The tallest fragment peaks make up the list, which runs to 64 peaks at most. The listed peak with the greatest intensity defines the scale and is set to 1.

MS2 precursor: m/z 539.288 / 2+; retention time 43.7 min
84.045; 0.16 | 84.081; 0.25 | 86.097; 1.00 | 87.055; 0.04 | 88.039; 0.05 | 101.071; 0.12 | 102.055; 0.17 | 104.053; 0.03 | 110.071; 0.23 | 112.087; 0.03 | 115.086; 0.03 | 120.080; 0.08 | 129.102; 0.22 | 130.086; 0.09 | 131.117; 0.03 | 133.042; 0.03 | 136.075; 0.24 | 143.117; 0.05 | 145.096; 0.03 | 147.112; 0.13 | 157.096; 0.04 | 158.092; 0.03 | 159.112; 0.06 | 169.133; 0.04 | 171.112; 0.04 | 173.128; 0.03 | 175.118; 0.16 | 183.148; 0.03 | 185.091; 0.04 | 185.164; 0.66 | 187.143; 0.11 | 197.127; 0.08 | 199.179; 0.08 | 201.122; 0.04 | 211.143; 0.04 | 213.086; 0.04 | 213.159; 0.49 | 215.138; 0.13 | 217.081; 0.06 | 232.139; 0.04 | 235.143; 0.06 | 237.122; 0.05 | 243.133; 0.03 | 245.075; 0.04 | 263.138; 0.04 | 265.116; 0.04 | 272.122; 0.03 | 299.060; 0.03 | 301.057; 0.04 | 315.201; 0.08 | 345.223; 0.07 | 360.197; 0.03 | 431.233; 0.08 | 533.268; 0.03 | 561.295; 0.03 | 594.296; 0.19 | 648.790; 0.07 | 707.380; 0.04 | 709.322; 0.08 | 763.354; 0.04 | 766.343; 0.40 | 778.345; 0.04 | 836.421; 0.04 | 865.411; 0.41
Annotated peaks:
- y1, 175.118
- y2, 232.139
- y3, 360.197
- y4, 431.233
- y5, 594.296
- y6, 709.322
- y7, 766.343
- y8, 865.411
- b2, 213.159
- y1-NH3, 158.092
- a2, 185.164
- VG-CO internal, 129.102
- VG internal, 157.096
- VGD internal, 272.122
- Imm-Q-NH3, 84.045
- Imm-L/I, 86.097
- Imm-D, 88.039
- Imm-Q, 101.071
- Imm-R-NH3, 112.087
- Imm-Y, 136.075
Best match: VLVGDYAQGR [secure]
Monoisotopic mass: 1076.5615 Da
Bonds covered: 8 of 9
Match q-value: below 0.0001
Measured neutral mass: 1076.561 Da

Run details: The sample comes from Sparus aurata. Proteins were proteolysed with trypsin. MS instrument: Q Exactive.